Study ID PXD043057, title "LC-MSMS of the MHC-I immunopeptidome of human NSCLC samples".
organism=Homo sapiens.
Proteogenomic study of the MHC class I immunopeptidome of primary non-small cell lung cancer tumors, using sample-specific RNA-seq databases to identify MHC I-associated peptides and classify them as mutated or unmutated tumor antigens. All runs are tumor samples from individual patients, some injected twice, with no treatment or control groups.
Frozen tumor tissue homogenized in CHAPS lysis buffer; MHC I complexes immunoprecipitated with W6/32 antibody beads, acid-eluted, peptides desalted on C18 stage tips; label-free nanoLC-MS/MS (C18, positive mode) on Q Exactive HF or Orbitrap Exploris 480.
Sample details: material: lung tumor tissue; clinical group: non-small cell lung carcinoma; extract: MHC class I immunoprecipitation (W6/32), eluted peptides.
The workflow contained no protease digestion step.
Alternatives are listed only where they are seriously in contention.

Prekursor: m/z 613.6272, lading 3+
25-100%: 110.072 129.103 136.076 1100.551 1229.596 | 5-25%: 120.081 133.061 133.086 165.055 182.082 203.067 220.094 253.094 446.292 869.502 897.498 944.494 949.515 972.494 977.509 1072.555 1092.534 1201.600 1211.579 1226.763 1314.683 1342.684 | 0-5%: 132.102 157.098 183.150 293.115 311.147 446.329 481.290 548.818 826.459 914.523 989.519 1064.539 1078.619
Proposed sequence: HDSSIRYLQEIYNSN
Posterior probability: 0.99
Mods: none
Chemical formula: C79H119N23O28
Calculated mass: 1837.8595 Da
Precursor error: +0.2 ppm
Explained intensity: 67%
Bond coverage: 7 of 14
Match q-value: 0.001
From protein: Fibrinogen gamma chain (FGG, P02679)
Location: 129-143
Organism: Homo sapiens
Precursor neutral mass: 1837.860 Da
Order taken from the database: H1-D2, S3-L8, Y12-N13
Matched peaks: 110.072: immonium H, 133.061: y1, 136.076: immonium Y, 203.067: y2-NH3, 220.094: y2, 253.094: b2, 944.494: a8, 972.494: b8, 1072.555: a9, 1100.551: b9, 1201.600: a10, 1211.579: b10-H2O, 1229.596: b10, 1314.683: a11, 1342.684: b11